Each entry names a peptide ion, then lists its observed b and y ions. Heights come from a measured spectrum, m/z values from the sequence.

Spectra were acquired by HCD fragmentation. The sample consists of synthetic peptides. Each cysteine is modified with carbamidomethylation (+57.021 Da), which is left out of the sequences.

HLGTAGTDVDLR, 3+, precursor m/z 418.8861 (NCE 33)
- 175.119(40) y1
- 240.632(1) b5^2+
- 251.150(28) b2
- 251.653(1) y4^2+
- 269.143(1) b6^2+
- 288.203(100) y2
- 308.172(4) b3
- 319.666(1) b7^2+
- 403.230(38) y3
- 409.219(14) b4
- 474.243(1) y9^2+
- 480.257(10) b5
- 502.298(19) y4
- 537.278(11) b6
- 617.325(21) y5
- 638.326(1) b7
- 718.373(2) y6
- 753.353(5) b8
- 775.394(2) y7

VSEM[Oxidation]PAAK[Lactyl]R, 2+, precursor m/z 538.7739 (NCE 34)
- 175.119(5) y1
- 187.108(6) b2
- 307.685(12) y5^2+
- 316.150(8) b3
- 375.235(3) y2
- 381.202(7) y6^2+
- 445.724(1) y7^2+
- 446.272(6) y3
- 463.186(4) b4
- 489.240(1) y8^2+
- 517.309(6) y4
- 614.362(100) y5
- 761.397(10) y6
- 890.440(6) y7
- 977.472(7) y8

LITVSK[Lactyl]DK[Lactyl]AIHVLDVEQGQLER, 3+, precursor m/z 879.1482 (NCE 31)
- 175.119(36) y1
- 227.175(98) b2
- 304.162(8) y2
- 328.223(53) b3
- 365.696(2) y6^2+
- 417.246(7) y3
- 427.292(4) b4
- 514.324(2) b5
- 602.326(21) y5
- 711.870(17) y12^2+
- 714.440(1) b6
- 725.419(1) b12^2+
- 730.384(14) y6
- 768.412(1) y13^2+
- 803.931(4) y14^2+
- 859.427(36) y7
- 903.989(17) y15^2+
- 953.530(9) b16^2+
- 958.495(29) y8
- 961.503(29) y16^2+
- 1061.561(19) y17^2+
- 1073.522(20) y9
- 1105.077(78) y18^2+
- 1110.099(1) b19^2+
- 1154.611(29) y19^2+
- 1186.606(29) y10
- 1205.135(100) y20^2+
- 1261.677(2) y21^2+
- 1285.675(35) y11
- 1350.763(4) b11
- 1422.734(50) y12
- 1535.818(8) y13
- 1606.855(10) y14
- 1921.998(1) y16